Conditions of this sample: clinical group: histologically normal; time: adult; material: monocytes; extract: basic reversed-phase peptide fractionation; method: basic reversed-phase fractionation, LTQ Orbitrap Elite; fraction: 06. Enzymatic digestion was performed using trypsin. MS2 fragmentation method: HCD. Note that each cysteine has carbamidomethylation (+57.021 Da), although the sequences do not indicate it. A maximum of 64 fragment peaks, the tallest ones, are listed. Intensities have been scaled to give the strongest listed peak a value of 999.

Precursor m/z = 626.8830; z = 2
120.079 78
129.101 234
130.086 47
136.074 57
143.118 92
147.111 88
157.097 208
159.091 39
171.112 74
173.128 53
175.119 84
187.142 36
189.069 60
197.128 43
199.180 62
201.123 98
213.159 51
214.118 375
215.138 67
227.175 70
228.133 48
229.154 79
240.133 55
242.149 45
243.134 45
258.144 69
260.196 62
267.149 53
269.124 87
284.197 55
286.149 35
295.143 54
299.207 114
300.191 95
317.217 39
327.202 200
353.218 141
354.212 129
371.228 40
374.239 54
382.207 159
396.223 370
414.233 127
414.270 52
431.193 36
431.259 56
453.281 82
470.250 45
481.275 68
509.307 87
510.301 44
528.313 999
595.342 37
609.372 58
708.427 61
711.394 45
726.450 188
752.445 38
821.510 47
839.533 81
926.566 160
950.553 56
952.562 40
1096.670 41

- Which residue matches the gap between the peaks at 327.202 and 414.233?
  Here the gap is 87.031, a match for serine (S) with its residue mass of 87.032.

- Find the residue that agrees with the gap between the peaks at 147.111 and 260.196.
  Observed 113.085, residue mass 113.084, matched to leucine or isoleucine (L/I).

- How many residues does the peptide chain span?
  13 residues in total.

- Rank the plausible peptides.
  (carb)-LGLSLVVPGGGIK (confidence 99%)

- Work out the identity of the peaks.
  a1 at 129.10, y1-17 at 130.09, int(GL-28) at 143.12, y1 at 147.11, b1 at 157.10, int(GL) at 171.11, int(LS-28) at 173.13, int(VP) at 197.13, int(LS) at 201.12, int(LV) at 213.16, b2 at 214.12, int(GGI) at 228.13, int(GLS-18) at 240.13, int(GLS) at 258.14, y2 at 260.20, int(PGGG) at 269.12, a3 at 299.21, y3-17 at 300.19, y3 at 317.22, b3 at 327.20, int(VVPG) at 353.22, int(GLSL) at 371.23, y4 at 374.24, int(PGGGI) at 382.21, b4-18 at 396.22, b4 at 414.23, y5 at 431.26, b5-18 at 509.31, y6 at 528.31, y8 at 726.45, y9 at 839.53, y10 at 926.57, y12 at 1096.67

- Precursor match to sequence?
  Calculation gives m/z 626.8848, hence an error of -2.9 ppm.